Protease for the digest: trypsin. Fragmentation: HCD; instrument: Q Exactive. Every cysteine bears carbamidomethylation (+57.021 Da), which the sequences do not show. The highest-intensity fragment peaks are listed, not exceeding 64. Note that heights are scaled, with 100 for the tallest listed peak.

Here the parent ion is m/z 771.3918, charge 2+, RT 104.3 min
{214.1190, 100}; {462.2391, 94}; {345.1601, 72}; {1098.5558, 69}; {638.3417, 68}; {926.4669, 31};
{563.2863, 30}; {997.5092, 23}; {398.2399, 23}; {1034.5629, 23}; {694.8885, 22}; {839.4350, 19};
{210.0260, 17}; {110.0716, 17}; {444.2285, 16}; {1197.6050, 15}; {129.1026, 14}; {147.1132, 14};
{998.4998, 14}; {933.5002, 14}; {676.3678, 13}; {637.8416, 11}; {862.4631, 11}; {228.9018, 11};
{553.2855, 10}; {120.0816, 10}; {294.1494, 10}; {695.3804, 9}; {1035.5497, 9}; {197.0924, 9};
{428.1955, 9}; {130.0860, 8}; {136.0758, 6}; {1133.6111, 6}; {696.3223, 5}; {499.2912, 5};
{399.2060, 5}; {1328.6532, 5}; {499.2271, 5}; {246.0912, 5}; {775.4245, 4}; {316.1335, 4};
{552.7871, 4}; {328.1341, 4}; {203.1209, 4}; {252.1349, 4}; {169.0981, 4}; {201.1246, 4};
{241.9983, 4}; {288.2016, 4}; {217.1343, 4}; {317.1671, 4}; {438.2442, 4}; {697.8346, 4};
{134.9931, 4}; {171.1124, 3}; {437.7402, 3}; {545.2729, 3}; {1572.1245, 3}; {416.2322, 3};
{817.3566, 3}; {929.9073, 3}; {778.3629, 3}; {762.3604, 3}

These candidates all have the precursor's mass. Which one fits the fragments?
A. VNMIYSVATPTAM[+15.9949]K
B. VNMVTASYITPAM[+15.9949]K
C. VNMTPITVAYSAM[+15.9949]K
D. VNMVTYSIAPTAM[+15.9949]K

B = VNMVTASYITPAM[+15.9949]K. b and y ions that find a matching peak: 7 for A, 14 for B, 6 for C and 11 for D.

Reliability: confident, 99%
Assignments: 129.1026 -> y1-H2O | 130.0860 -> y1-NH3 | 136.0758 -> Y immonium | 147.1132 -> y1 | 169.0981 -> int PA | 197.0924 -> b2-NH3 | 201.1246 -> int VT | 214.1190 -> b2 | 246.0912 -> int NM | 294.1494 -> y2 | 316.1335 -> int PAM[+15.9949] | 317.1671 -> a3 | 328.1341 -> b3-NH3 | 345.1601 -> b3 | 398.2399 -> y4-CH4SO | 416.2322 -> a4 | 444.2285 -> b4 | 462.2391 -> y4 | 499.2912 -> y5-CH4SO | 545.2729 -> b5 | 563.2863 -> y5 | 676.3678 -> y6 | 839.4350 -> y7 | 862.4631 -> y8-CH4SO | 926.4669 -> y8 | 933.5002 -> y9-CH4SO | 997.5092 -> y9 | 1098.5558 -> y10 | 1328.6532 -> y12